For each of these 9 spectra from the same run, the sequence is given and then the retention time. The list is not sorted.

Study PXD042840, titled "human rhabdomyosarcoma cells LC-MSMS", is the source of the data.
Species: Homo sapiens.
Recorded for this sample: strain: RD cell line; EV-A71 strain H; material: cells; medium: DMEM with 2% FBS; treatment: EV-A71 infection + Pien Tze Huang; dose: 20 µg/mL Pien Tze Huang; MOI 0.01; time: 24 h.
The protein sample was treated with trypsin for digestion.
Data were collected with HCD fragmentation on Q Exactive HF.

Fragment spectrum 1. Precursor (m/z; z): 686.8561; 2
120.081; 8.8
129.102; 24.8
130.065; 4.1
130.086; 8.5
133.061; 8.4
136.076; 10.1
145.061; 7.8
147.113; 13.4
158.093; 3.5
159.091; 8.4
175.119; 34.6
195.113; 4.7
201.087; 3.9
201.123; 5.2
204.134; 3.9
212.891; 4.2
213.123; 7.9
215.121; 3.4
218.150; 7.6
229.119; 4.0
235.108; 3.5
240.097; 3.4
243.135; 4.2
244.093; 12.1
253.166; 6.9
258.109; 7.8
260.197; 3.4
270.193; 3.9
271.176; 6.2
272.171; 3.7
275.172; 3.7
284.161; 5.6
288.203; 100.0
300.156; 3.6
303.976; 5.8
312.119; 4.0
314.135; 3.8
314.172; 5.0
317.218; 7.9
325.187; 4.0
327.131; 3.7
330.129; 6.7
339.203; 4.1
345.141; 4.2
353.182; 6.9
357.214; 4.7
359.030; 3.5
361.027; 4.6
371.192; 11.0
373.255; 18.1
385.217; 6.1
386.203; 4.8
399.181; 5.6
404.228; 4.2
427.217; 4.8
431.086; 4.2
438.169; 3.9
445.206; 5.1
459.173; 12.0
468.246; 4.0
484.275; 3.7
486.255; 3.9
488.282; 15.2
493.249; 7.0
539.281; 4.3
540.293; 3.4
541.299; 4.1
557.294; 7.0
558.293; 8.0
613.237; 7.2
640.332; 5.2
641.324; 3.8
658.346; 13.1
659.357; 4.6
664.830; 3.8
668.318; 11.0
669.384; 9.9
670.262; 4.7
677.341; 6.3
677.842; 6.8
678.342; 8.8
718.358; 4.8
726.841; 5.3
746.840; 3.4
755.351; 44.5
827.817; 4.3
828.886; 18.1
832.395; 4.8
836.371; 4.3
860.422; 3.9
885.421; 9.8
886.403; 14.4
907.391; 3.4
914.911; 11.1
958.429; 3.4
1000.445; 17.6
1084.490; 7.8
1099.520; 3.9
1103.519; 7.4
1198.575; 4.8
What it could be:
1) IRDQAWDDVVR | high, 99%
Interpreted peaks:
175.119 → y(1)
373.255 → y(3)
488.282 → y(4)
860.422 → y(7)
1103.519 → y(9)
270.193 → b(2)
385.217 → b(3)
885.421 → b(7)
1000.445 → b(8)
1099.520 → b(9)
1198.575 → b(10)
158.093 → y(1)-NH3
253.166 → b(2)-NH3
677.842 → precursor-H2O++
678.342 → precursor-NH3++
159.091 → imm(W)
RT (min): 32.4

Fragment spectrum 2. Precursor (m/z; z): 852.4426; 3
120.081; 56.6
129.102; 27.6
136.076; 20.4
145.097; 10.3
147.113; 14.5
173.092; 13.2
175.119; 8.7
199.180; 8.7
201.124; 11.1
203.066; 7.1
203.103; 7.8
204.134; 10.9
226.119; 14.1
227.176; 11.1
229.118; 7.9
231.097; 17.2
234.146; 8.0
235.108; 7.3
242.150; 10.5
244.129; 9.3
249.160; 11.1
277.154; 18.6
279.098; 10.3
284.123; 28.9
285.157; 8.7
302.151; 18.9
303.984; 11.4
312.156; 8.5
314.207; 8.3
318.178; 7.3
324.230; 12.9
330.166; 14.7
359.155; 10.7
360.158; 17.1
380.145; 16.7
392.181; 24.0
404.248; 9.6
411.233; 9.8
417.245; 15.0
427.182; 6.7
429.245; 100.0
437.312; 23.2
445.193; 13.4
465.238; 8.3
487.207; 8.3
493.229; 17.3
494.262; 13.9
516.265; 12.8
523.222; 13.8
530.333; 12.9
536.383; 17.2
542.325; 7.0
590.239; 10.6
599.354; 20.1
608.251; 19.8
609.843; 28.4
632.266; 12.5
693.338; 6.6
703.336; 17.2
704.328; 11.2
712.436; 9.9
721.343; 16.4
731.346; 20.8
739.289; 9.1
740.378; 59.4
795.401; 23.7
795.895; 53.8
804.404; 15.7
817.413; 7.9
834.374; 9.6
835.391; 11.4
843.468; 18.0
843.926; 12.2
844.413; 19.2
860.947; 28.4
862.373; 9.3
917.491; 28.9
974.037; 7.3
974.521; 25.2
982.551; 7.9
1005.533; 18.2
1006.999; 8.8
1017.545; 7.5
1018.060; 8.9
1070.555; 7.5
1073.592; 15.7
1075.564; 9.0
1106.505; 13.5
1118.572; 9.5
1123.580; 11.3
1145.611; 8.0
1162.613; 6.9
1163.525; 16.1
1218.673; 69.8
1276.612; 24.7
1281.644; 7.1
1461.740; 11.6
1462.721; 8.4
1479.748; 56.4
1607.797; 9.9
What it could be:
1) ATFSDSLLIQPTSAGSTDRLPYSK | high, 99%
Interpreted peaks:
147.113 → y(1)
234.146 → y(2)
494.262 → y(4)
1123.580 → y(10)
1281.644 → y(12)
1479.748 → y(14)
740.378 → y(14)++
1607.797 → y(15)
804.404 → y(15)++
860.947 → y(16)++
917.491 → y(17)++
974.037 → y(18)++
1017.545 → y(19)++
1118.572 → y(21)++
173.092 → b(2)
129.102 → y(1)-H2O
1461.740 → y(14)-H2O
1462.721 → y(14)-NH3
795.401 → y(15)-H2O++
795.895 → y(15)-NH3++
302.151 → b(3)-H2O
704.328 → b(7)-H2O
817.413 → b(8)-H2O
145.097 → a(2)
314.207 → internal-SLL
120.081 → imm(F)
136.076 → imm(Y)
RT (min): 54.1

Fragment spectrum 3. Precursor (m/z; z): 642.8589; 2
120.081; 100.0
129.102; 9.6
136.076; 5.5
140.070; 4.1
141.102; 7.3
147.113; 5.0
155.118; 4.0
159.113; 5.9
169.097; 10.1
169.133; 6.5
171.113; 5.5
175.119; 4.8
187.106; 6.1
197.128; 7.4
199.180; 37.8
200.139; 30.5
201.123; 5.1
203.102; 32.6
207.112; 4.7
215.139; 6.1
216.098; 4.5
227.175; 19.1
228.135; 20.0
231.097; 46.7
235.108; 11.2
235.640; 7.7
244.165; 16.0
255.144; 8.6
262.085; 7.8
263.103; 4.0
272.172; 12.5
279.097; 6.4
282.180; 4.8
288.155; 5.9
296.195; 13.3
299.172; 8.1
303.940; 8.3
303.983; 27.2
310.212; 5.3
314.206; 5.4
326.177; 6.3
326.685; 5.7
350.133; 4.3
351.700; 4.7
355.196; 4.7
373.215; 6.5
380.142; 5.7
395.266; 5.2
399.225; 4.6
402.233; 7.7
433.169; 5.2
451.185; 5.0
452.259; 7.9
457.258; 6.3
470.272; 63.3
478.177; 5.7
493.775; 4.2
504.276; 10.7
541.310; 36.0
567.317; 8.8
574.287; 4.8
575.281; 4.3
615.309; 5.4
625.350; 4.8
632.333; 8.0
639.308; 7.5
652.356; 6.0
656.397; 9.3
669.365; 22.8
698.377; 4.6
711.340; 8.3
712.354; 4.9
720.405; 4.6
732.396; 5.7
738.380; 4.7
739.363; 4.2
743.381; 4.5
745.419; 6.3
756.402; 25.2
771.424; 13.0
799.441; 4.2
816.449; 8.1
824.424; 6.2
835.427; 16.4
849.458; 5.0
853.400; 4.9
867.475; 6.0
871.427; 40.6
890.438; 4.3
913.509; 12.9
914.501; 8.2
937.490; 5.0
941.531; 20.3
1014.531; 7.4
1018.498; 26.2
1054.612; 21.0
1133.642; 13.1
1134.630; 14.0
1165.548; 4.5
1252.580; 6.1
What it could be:
1) TELGLDLGLEPK | high, 99%
Interpreted peaks:
147.113 → y(1)
244.165 → y(2)
656.397 → y(6)
771.424 → y(7)
941.531 → y(9)
1054.612 → y(10)
231.097 → b(2)
129.102 → y(1)-H2O
355.196 → y(3)-H2O
867.475 → y(8)-NH3
203.102 → a(2)
RT (min): 57.5

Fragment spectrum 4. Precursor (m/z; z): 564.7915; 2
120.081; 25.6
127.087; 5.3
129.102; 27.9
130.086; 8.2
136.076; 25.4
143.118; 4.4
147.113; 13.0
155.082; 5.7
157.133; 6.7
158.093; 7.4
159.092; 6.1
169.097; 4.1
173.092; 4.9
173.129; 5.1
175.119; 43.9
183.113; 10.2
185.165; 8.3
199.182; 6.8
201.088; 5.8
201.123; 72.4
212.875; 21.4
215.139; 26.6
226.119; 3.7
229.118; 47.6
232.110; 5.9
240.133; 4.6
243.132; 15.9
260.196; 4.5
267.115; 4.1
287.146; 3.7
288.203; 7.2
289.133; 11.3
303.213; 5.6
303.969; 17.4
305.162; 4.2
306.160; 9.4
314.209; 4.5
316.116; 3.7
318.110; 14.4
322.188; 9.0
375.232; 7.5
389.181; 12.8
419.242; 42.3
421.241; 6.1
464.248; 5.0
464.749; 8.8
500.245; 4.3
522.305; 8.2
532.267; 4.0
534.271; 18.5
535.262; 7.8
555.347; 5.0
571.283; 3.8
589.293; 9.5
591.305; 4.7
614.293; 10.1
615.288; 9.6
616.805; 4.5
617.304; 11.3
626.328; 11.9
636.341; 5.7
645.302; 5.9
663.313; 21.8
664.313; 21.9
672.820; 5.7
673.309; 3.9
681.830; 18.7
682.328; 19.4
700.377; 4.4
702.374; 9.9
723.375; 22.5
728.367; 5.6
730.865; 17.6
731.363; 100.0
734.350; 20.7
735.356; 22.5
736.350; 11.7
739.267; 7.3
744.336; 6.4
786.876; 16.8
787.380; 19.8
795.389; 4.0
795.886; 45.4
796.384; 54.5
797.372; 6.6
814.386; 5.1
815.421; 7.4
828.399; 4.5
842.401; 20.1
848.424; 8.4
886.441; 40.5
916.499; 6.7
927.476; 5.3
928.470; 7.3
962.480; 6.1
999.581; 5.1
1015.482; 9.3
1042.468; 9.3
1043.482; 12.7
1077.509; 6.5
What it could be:
1) LEYSNFSIR | high, 99%
Interpreted peaks:
175.119 → y(1)
288.203 → y(2)
375.232 → y(3)
522.305 → y(4)
636.341 → y(5)
723.375 → y(6)
886.441 → y(7)
1015.482 → y(8)
243.132 → b(2)
158.093 → y(1)-NH3
215.139 → a(2)
120.081 → imm(F)
136.076 → imm(Y)
RT (min): 41.8

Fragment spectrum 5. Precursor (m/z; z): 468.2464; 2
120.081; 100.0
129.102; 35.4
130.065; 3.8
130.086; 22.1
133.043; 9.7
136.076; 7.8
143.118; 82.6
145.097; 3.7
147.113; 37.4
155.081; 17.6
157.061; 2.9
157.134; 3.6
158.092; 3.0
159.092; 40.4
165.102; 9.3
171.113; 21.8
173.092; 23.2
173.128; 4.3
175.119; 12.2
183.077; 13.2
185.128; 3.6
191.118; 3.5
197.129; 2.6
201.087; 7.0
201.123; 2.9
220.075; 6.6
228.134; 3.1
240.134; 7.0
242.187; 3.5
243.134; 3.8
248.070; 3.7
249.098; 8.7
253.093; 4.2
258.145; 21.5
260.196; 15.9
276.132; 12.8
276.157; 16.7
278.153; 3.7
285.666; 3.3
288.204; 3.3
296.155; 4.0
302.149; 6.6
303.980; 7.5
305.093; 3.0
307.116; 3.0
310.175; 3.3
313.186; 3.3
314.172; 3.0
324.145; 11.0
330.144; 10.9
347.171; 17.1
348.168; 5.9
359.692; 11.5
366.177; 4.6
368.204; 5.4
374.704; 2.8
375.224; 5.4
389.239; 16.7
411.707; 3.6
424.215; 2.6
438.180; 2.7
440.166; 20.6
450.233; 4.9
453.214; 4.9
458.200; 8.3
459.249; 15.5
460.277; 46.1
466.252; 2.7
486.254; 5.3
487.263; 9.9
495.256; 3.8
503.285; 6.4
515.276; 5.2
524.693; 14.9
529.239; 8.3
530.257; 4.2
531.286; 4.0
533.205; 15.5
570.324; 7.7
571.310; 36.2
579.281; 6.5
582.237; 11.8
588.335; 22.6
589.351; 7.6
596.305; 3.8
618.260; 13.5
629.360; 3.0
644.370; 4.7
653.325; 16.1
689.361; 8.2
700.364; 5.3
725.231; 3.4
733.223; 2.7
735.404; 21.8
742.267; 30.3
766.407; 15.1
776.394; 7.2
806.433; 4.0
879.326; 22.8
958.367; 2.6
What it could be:
1) EAFQALEK | high, 99%
Interpreted peaks:
147.113 → y(1)
276.157 → y(2)
389.239 → y(3)
460.277 → y(4)
588.335 → y(5)
735.404 → y(6)
368.204 → y(6)++
806.433 → y(7)
201.087 → b(2)
129.102 → y(1)-H2O
130.086 → y(1)-NH3
258.145 → y(2)-H2O
570.324 → y(5)-H2O
571.310 → y(5)-NH3
285.666 → y(5)-H2O++
359.692 → y(6)-NH3++
183.077 → b(2)-H2O
330.144 → b(3)-H2O
458.200 → b(4)-H2O
529.239 → b(5)-H2O
173.092 → a(2)
313.186 → internal-QAL
314.172 → internal-ALE
347.171 → internal-AFQ
120.081 → imm(F)
RT (min): 28.3

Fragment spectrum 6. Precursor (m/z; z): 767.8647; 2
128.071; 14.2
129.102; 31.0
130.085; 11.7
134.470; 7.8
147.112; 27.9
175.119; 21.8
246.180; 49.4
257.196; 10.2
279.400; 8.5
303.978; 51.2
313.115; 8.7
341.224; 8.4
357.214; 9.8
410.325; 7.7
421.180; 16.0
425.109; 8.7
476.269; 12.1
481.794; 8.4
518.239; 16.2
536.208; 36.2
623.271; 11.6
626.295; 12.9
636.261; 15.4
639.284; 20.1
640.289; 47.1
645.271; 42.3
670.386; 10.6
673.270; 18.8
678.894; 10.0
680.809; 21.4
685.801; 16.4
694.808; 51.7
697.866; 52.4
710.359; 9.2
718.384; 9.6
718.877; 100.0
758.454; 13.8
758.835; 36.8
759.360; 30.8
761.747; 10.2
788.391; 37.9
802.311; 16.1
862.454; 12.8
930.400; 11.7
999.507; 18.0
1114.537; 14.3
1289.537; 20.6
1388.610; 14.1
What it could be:
1) (pyro)-QATHDHEKETEVK | high, 99%
Interpreted peaks:
147.112 → y(1)
246.180 → y(2)
476.269 → y(4)
862.454 → y(7)
999.507 → y(8)
1114.537 → y(9)
626.295 → y(10)++
421.180 → b(4)
536.208 → b(5)
673.270 → b(6)
802.311 → b(7)
930.400 → b(8)
1289.537 → b(11)
645.271 → b(11)++
1388.610 → b(12)
694.808 → b(12)++
129.102 → y(1)-H2O
130.085 → y(1)-NH3
357.214 → y(3)-H2O
636.261 → b(11)-H2O++
685.801 → b(12)-H2O++
RT (min): 10.8

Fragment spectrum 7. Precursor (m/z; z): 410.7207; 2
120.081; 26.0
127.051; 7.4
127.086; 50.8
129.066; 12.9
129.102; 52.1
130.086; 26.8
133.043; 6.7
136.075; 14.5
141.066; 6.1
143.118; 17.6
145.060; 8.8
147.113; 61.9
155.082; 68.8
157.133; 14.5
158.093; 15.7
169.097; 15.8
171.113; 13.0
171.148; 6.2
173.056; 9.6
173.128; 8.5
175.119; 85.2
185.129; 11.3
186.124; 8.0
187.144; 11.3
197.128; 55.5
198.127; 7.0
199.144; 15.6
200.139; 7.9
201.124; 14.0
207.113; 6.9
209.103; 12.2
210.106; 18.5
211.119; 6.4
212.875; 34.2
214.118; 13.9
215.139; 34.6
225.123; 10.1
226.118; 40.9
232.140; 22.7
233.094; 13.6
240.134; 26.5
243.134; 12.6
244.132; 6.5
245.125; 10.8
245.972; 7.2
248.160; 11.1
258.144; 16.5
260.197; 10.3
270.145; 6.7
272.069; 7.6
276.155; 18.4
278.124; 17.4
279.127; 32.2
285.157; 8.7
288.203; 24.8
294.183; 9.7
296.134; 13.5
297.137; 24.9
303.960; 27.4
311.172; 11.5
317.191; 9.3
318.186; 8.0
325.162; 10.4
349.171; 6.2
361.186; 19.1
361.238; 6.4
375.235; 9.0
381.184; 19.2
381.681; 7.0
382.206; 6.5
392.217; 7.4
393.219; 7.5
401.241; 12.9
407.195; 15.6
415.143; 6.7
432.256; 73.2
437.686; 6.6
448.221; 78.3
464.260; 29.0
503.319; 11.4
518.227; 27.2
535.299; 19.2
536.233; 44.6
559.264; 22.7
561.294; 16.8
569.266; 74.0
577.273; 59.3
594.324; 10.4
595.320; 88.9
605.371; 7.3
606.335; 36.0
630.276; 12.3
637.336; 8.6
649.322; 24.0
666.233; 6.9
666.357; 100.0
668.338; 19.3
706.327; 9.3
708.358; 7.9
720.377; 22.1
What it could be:
1) GPAYGLSR | high, 99%
Interpreted peaks:
175.119 → y(1)
375.235 → y(3)
432.256 → y(4)
595.320 → y(5)
666.357 → y(6)
382.206 → y(7)++
155.082 → b(2)
226.118 → b(3)
158.093 → y(1)-NH3
245.125 → y(2)-NH3
127.086 → a(2)
240.134 → internal-GLS-H2O
258.144 → internal-GLS
136.075 → imm(Y)
RT (min): 20.6

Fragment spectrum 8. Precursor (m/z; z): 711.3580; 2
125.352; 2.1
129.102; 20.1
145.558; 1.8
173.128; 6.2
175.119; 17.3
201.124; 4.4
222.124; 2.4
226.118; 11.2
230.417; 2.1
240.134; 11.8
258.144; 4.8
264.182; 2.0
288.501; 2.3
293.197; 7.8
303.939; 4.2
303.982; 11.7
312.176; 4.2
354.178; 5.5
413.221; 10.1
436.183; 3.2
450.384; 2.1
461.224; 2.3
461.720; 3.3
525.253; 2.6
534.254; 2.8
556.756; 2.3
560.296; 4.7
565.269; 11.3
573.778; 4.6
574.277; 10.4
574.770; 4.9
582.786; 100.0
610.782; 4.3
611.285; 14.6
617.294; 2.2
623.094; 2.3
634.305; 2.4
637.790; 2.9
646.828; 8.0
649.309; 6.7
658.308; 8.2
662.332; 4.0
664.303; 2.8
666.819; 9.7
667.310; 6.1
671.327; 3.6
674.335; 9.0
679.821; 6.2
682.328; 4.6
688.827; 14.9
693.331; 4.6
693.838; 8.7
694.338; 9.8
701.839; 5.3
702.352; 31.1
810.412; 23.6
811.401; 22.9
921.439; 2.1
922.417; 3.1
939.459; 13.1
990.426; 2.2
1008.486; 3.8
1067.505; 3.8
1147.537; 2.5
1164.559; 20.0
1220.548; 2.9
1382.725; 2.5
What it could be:
1) EKPQQHNFTHR | high, 99%
Interpreted peaks:
175.119 → y(1)
312.176 → y(2)
413.221 → y(3)
560.296 → y(4)
674.335 → y(5)
811.401 → y(6)
939.459 → y(7)
1067.505 → y(8)
534.254 → y(8)++
1164.559 → y(9)
582.786 → y(9)++
646.828 → y(10)++
258.144 → b(2)
921.439 → y(7)-H2O
922.417 → y(7)-NH3
461.224 → y(7)-H2O++
461.720 → y(7)-NH3++
525.253 → y(8)-H2O++
1147.537 → y(9)-NH3
573.778 → y(9)-H2O++
574.277 → y(9)-NH3++
240.134 → b(2)-H2O
702.352 → precursor-H2O++
226.118 → internal-PQ
354.178 → internal-PQQ
RT (min): 10.9

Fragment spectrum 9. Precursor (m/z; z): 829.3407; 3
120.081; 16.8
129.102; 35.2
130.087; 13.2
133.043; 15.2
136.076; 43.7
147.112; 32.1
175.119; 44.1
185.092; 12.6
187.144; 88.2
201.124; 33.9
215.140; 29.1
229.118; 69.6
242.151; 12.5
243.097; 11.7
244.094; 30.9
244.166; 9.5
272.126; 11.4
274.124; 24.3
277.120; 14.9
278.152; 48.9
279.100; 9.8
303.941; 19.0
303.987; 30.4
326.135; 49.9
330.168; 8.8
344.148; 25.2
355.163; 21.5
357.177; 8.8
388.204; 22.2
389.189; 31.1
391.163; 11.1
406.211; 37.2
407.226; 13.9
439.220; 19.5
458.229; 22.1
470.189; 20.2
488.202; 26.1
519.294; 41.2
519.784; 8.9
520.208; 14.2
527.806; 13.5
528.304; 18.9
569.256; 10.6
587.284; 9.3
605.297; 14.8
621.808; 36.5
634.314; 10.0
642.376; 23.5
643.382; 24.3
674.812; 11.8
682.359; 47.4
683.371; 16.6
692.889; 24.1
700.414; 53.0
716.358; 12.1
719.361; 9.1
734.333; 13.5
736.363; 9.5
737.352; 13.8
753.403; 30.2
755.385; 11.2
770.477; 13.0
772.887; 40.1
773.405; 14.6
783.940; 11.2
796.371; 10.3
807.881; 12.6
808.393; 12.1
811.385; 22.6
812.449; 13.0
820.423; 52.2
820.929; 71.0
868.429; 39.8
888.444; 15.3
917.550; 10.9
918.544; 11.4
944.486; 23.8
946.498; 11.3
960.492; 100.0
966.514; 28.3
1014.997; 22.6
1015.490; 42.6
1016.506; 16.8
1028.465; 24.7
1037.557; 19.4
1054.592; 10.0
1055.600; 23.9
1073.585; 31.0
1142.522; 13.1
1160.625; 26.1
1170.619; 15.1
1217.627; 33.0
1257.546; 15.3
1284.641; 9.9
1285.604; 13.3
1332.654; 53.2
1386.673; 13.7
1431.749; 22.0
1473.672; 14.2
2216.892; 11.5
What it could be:
1) TIDQFEYDGC(cam)DNC(cam)DAYLQMK | high, 99%
Interpreted peaks:
147.112 → y(1)
278.152 → y(2)
406.211 → y(3)
519.294 → y(4)
682.359 → y(5)
753.403 → y(6)
868.429 → y(7)
1028.465 → y(8)
1142.522 → y(9)
1257.546 → y(10)
215.140 → b(2)
330.168 → b(3)
458.229 → b(4)
605.297 → b(5)
734.333 → b(6)
129.102 → y(1)-H2O
130.087 → y(1)-NH3
388.204 → y(3)-H2O
389.189 → y(3)-NH3
736.363 → y(6)-NH3
587.284 → b(5)-H2O
187.144 → a(2)
357.177 → internal-IDQ
391.163 → internal-DQF
520.208 → internal-DQFE
120.081 → imm(F)
133.043 → imm(C(cam))
136.076 → imm(Y)
RT (min): 50.6